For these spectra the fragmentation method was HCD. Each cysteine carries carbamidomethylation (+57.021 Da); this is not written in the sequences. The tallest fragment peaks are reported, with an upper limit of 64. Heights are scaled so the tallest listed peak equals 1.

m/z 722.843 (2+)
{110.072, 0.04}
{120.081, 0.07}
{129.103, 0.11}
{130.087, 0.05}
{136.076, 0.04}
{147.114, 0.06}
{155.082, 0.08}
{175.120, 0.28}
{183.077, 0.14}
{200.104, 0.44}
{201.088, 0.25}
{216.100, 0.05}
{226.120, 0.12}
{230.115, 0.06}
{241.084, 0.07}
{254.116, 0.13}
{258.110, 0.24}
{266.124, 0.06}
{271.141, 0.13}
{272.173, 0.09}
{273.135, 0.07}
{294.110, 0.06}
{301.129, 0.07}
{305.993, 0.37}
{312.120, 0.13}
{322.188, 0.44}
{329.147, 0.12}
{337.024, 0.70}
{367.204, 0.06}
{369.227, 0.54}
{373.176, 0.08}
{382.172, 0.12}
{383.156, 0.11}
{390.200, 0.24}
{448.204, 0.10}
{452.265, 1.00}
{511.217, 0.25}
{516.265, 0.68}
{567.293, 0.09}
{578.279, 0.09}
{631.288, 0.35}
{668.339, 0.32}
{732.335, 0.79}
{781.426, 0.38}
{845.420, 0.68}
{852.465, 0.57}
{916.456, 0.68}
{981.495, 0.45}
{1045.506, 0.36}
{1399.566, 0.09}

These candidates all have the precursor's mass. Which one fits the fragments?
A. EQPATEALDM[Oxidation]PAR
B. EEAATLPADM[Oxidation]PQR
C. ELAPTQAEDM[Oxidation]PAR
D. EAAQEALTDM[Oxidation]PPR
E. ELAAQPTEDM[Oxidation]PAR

Answer: D

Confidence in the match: 0.99
Assigned peaks:
* 175.12 = y1
* 272.17 = y2
* 369.23 = y3
* 516.27 = y4
* 631.29 = y5
* 732.34 = y6
* 845.42 = y7
* 916.46 = y8
* 1045.51 = y9
* 201.09 = b2
* 452.27 = y4-CH4SO
* 567.29 = y5-CH4SO
* 668.34 = y6-CH4SO
* 781.43 = y7-CH4SO
* 852.47 = y8-CH4SO
* 578.28 = y10-H2O^2
* 183.08 = b2-H2O
* 254.12 = b3-H2O
* 382.17 = b4-H2O
* 383.16 = b4-NH3
* 511.22 = b5-H2O
* 200.10 = int AQ
* 230.12 = int QE-CO
* 258.11 = int QE
* 271.14 = int AAQ
* 329.15 = int AQE